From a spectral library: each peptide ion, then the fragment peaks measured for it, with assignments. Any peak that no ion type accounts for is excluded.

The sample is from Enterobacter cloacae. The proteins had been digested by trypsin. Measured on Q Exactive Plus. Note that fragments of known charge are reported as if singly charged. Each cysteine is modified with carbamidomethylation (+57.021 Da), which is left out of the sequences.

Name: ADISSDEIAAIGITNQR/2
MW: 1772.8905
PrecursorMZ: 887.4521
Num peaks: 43
175.119 7 y(1)
187.072 2 b(2)
201.124 5 int(IS)
217.083 3 int(DE-28)
245.077 3 int(DE)
272.162 2 a(3)
290.099 2 int(SSD)
300.156 7 b(3)
303.178 3 y(2)
316.150 2 int(DIS)
332.109 2 int(SDE)
358.161 3 int(DEI)
369.177 4 b(4)-18
387.188 6 b(4)
400.196 2 y(3)-17
417.221 7 y(3)
419.142 7 int(SSDE)
429.200 2 int(DEIA)
445.194 3 int(SDEI)
456.207 2 b(5)-18
501.243 2 y(4)-17
518.270 25 y(4)
571.233 3 b(6)-18
589.247 4 b(6)
631.354 10 y(5)
671.349 4 y(6)-17
688.375 100 y(6)
700.277 6 b(7)-18
718.289 14 b(7)
801.460 44 y(7)
813.367 3 b(8)-18
831.374 7 b(8)
872.497 58 y(8)
884.407 3 b(9)-18
902.414 7 b(9)
926.514 2 y(9)-17
943.534 96 y(9)
973.450 7 b(10)
1056.619 32 y(10)
1185.662 17 y(11)
1300.686 18 y(12)
1387.720 21 y(13)
1474.753 20 y(14)
Estimated confidence: secure

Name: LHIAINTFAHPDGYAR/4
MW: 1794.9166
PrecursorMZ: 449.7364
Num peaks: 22
136.076 15 immonium Y
175.119 18 y(1)
181.109 5 int(AH-28)
209.104 14 int(AH)
223.155 6 a(2)
246.157 9 y(2)
251.151 38 b(2)
322.189 7 int(HIA)
364.234 27 b(3)
435.272 33 b(4)
466.242 30 y(4)
482.273 5 b(9)-18^2+
548.358 9 b(5)
567.773 4 y(10)^2+
568.282 5 y(10)^2+ isotope
581.272 12 y(5)
678.321 100 y(6)
797.370 4 y(7)-18
815.382 21 y(7)
886.417 13 y(8)
1033.489 8 y(9)
1230.561 17 y(11)-18
Estimated confidence: secure

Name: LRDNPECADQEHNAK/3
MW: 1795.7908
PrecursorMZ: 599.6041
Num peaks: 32
129.103 6 y(1)-18
130.086 2 y(1)-17
133.043 14 immonium C(cam)
147.113 5 y(1)
199.108 5 int(PE-28)
218.149 5 y(2)
227.102 6 int(PE)
252.109 4 int(HN)
253.165 2 b(2)-17
298.662 3 b(5)^2+
332.194 11 y(3)
347.106 5 int(CAD)
386.175 2 int(RDN)
443.197 3 b(7)^2+
456.711 2 y(8)^2+
469.253 13 y(4)
482.239 7 b(4)-17
499.264 100 b(4)
697.365 23 a(6)
708.336 15 b(6)-17
725.358 85 b(6)
733.316 3 b(12)^2+
790.344 6 b(13)^2+
841.387 26 y(7)
885.394 5 b(7)
912.415 23 y(8)
956.419 3 b(8)
1054.453 3 b(9)-17
1055.425 6 y(9)-17
1071.462 8 b(9)
1072.451 34 y(9)
1796.811 20 prec
Estimated confidence: secure

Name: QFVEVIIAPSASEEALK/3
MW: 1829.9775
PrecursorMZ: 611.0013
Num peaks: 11
129.103 23 y(1)-18
147.112 9 y(1)
504.249 7 b(4)
603.320 16 b(5)
676.357 11 y(6)
698.395 5 b(6)-18
716.401 25 b(6)
747.392 11 y(7)
834.426 29 y(8)
931.477 100 y(9)
1002.521 7 y(10)
Estimated confidence: secure